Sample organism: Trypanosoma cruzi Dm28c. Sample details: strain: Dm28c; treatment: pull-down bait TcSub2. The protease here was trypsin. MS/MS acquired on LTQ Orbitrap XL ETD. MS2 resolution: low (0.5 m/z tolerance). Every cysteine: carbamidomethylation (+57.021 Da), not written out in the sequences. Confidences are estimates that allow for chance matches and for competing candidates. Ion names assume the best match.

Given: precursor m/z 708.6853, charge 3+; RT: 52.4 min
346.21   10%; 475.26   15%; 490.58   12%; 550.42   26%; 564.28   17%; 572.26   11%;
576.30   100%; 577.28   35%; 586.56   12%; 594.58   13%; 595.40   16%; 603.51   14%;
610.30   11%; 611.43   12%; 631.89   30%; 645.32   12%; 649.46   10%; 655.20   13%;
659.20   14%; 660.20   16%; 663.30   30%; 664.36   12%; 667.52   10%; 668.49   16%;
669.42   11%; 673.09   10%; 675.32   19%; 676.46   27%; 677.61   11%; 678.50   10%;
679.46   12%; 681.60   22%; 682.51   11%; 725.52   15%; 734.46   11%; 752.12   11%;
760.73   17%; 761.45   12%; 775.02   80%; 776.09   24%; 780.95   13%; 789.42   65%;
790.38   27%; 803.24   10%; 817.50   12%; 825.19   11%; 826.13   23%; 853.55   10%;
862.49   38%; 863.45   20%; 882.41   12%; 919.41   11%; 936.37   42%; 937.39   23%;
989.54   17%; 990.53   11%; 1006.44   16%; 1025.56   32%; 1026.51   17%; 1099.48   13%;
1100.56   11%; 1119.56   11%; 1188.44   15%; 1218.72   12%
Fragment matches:
- y3, 346.21
- y4, 475.26
- y9 2+ or b5, 550.42
- y5, 576.30
- y5 13C, 577.28
- y10 2+, 631.89
- b6, 663.30
- b6 13C, 664.36
- b11 2+, 668.49
- y6, 675.32
- b12 2+, 725.52
- b7, 734.46
- b13 2+, 775.02
- y7, 789.42
- y7 13C, 790.38
- b8, 862.49
- b8 13C, 863.45
- y8-NH3, 919.41
- y8, 936.37
- y8 13C, 937.39
- b17 2+, 989.54
- b9, 1025.56
- b9 13C, 1026.51
- y9, 1099.48
- y9 13C, 1100.56
Peptide: [Formyl]-LTLHGLAQYYM[Oxidation]NVTEAQK
Certainty: tentative, 45%
Also possible: LT[Formyl]LHGLAQYYM[Oxidation]NVTEAQK (tentative, 40%)
Protein's organism: Trypanosoma cruzi